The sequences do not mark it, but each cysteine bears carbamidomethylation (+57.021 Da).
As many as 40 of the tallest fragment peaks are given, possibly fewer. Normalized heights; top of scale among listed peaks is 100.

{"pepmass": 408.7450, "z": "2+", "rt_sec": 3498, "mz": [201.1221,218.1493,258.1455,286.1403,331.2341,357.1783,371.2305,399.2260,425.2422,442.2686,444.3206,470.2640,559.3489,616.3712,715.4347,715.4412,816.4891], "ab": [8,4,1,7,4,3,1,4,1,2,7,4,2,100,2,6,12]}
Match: TVGDILAK
Estimated confidence: 99%
Modifications: none; Theoretical neutral mass: 815.4753 Da; Precursor error: +0.2 ppm; Backbone bonds with an ion: 6 of 7; Measured neutral mass: 815.475 Da
What each peak is: 201.12 -> b2, 218.15 -> y2, 258.15 -> b3, 286.14 -> int(GDI), 331.23 -> y3, 399.23 -> int(GDIL), 444.32 -> y4, 559.35 -> y5, 616.37 -> y6, 715.43 -> y7, 816.49 -> prec

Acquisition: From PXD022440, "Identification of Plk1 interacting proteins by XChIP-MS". Derived from Xenopus laevis. Experimental condition: material: chromatin immunoprecipitate from sperm nuclei replicated in egg extract; extract: formaldehyde cross-linked chromatin immunoprecipitation, in-gel tryptic digest. The digesting enzyme was trypsin. The spectra were recorded on TripleTOF 4600.